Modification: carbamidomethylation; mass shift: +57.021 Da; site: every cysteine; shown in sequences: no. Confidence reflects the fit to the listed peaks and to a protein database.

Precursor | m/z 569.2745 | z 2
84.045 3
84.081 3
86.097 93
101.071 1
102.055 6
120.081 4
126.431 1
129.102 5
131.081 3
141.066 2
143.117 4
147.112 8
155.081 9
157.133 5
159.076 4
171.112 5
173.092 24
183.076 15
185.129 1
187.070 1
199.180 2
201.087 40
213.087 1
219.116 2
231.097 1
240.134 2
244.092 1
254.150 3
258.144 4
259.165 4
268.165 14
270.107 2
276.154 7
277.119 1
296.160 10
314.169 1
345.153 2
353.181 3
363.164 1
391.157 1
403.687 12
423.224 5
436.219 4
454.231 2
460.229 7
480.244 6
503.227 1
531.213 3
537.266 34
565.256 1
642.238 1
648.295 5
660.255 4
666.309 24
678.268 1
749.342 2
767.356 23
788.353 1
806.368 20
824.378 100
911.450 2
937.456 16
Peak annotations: 84.045 E-H2O immonium | 84.081 K-NH3 immonium | 86.097 L/I immonium | 102.055 a1 | 120.081 F immonium | 129.102 y1-H2O | 131.081 internal-GT-CO | 141.066 internal-GT-H2O | 143.117 internal-IG-CO | 147.112 y1 | 157.133 internal-AI-CO | 159.076 internal-GT | 171.112 internal-IG | 173.092 a2 | 183.076 b2-H2O | 185.129 internal-AI | 187.070 internal-EG | 201.087 b2 | 213.087 internal-TE-H2O | 231.097 internal-TE | 244.092 internal-EGG | 258.144 y2-H2O | 276.154 y2 | 277.119 internal-FE | 296.160 b3-H2O | 314.169 b3 | 353.181 b4-H2O | 391.157 internal-EGGF | 403.687 y8-H2O++ | 423.224 y3 | 454.231 b5-H2O | 460.229 y9-H2O++ | 480.244 y4 | 537.266 y5 | 648.295 y6-H2O | 666.309 y6 | 749.342 y7-H2O | 767.356 y7 | 806.368 y8-H2O | 824.378 y8 | 937.456 y9
Top candidate: EAIGTEGGFEK (firm, 99%)
Formula: C49H76N12O19; Mass error: -0.5 ppm; Matched intensity: 89%; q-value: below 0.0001; From protein: D-lactate dehydratase (SMACR_04729, A0A8S8ZJI7); Observed mass: 1136.534 Da

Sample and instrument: The material is from Sordaria macrospora. Experimental condition: strain: R19027 (wild type); genotype: wild type; genome: PRJNA391581; material: mycelium; time: 7 days; medium: BMM liquid medium; method: trypsin digestion, pH 8. Protein cleavage by trypsin.